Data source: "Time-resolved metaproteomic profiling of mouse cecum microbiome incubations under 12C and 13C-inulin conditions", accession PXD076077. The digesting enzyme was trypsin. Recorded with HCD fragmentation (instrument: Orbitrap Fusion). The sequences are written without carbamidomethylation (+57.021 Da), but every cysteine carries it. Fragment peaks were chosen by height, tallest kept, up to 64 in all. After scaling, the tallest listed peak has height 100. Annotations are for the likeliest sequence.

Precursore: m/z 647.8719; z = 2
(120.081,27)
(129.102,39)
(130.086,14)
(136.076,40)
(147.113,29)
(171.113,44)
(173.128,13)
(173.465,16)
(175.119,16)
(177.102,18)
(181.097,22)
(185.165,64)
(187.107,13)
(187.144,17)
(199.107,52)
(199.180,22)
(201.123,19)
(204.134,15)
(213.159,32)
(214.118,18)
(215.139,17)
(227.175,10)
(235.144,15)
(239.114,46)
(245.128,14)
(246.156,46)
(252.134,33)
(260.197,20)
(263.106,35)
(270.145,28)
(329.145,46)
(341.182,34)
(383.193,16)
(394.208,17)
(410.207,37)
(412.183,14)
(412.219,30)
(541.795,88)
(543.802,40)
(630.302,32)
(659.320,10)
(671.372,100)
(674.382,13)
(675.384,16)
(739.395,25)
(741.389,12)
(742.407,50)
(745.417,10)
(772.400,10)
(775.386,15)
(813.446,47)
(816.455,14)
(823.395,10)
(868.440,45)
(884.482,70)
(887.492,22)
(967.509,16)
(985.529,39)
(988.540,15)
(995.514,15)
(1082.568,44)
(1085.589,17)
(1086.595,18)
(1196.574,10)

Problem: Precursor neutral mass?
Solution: It comes to 1293.729 Da, via (m/z − 1.00728) × 2.

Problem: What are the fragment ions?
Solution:
147.113  y1 +K
260.197  y2 +L
671.372  y6
742.407  y7 +A
813.446  y8 +A
884.482  y9 +A
985.529  y10 +T
541.795  y11^2 +P
213.159  b2 +VL
129.102  y1-H2O
130.086  y1-NH3
185.165  a2
214.118  AAA internal
252.134  PTA-H2O internal
270.145  PTA internal
341.182  PTAA internal
412.183  PAQD internal
412.219  PTAAA internal

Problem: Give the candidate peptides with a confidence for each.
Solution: VLPTAAAPAQDLK (0.99)

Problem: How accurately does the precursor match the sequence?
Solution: Calculation gives m/z 647.8719, hence an error of 0.0 ppm.

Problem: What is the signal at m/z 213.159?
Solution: The m/z 213.159 peak is b2, meaning the first 2 residues (VL), charge 1+.

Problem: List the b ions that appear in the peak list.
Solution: b2.